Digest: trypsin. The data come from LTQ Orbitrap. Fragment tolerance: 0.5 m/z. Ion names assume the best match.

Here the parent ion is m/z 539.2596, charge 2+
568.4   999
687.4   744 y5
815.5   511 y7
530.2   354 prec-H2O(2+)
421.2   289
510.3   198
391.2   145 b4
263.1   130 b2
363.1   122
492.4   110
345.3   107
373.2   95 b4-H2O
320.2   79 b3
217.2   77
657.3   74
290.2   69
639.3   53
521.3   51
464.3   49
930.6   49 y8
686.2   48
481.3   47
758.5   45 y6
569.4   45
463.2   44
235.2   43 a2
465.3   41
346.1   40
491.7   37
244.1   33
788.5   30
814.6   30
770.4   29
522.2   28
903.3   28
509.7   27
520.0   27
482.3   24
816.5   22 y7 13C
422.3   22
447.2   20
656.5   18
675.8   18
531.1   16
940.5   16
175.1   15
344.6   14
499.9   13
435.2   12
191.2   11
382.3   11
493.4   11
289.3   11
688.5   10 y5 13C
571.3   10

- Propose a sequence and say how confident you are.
  FDGALFMDR(+6) (0.90)

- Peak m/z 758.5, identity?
  m/z 758.5 corresponds to y6, i.e. the last 6 residues (ALFMDR), charge 1+.